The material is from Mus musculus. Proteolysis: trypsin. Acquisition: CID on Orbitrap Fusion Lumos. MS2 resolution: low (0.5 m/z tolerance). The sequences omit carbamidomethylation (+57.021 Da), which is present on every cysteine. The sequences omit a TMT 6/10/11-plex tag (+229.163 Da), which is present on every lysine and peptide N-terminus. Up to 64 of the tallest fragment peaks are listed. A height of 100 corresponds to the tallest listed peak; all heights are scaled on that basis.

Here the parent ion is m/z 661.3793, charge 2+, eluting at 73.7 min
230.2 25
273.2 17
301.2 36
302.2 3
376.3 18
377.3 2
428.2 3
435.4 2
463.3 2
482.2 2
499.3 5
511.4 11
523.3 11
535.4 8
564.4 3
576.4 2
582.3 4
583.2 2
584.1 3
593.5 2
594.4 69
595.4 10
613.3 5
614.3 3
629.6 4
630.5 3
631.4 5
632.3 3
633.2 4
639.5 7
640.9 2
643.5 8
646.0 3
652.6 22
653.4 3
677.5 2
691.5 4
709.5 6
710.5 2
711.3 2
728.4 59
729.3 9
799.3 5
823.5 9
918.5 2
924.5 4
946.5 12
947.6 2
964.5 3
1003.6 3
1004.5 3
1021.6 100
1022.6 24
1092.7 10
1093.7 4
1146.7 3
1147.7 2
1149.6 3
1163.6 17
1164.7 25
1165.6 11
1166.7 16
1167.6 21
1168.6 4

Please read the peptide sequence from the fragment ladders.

From precursor m/z 661.3793 and charge 2+, the neutral mass comes to 1320.744 Da.

y ions read from the C-terminal end; the starting point is water plus a proton (19.018):
y1 376.3: +357.3 = K(+229.16)
y2 523.3: +147.0 = F
y3 594.4: +71.1 = A
y4 709.5: +115.1 = D
y5 823.5: +114.0 = N
y6 924.5: +101.0 = T
y7 1021.6: +97.1 = P
Difference between MH+ and the last y ion: 300.2 = A with the terminal +229.16

b ions, from the N-terminus, starting at a proton (1.007):
b1 301.2: +300.2 = A with the terminal +229.16
b3 499.3: +198.1 = a gap that fits P + T, or V + V (order open)
b4 613.3: +114.0 = N
b5 728.4: +115.1 = D
b6 799.3: +70.9 = A
b7 946.5: +147.2 = F
MH+ minus water minus the last b ion: 357.2 = K(+229.16)

The spectrum is assigned to APTNDAFK, calculated mass 1320.744 Da.

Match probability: 99%
Fragment assignments:
a1	273.2
b1	301.2
y1	376.3
y1 isotope	377.3
b3	499.3
y7++	511.4
y2	523.3
y3-H2O	576.4
y3	594.4
b4	613.3
precursor-H2O++	652.6
y4-H2O	691.5
y4	709.5
b5	728.4
b5 isotope	729.3
b6	799.3
y5	823.5
y6	924.5
b7	946.5
b7 isotope	947.6
y7-H2O	1003.6
y7-NH3	1004.5
y7	1021.6
y7 isotope	1022.6